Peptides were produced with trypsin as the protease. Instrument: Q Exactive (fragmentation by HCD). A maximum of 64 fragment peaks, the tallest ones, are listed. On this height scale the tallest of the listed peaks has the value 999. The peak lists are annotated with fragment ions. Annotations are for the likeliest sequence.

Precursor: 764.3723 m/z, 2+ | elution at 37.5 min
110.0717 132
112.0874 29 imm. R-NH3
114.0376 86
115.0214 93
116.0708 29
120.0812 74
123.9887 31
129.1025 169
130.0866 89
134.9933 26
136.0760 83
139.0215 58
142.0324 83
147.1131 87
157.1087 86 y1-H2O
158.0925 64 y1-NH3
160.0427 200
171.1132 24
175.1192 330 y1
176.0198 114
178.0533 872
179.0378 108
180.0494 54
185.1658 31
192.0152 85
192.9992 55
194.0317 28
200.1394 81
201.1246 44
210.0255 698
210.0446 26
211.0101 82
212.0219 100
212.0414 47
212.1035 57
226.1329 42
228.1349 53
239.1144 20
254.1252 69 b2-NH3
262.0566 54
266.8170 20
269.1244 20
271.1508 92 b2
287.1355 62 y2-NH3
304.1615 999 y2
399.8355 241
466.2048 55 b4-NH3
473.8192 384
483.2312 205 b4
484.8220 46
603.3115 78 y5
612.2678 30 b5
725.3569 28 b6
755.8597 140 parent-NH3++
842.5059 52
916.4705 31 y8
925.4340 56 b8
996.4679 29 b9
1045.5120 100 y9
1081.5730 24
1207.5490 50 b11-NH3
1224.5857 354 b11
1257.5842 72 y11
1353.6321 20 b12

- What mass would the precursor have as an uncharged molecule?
  It comes to 1526.730 Da, via (m/z − 1.00728) × 2.

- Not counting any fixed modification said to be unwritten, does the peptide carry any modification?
  No, none.

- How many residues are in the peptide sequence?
  Residue count: 13.

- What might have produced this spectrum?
  RNPDELAEALDER (secure)

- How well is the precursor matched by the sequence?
  Theory gives m/z 764.3735; the error is then -1.6 ppm.

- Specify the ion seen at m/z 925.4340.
  That peak, m/z 925.4340, is b8: the first 8 residues (RNPDELAE), charge 1+.

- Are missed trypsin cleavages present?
  Cleavage was missed after R1, for a total of 1.

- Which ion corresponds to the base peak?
  Ion: y2. m/z: 304.1615. Corresponds to the last 2 residues (ER), charge 1+.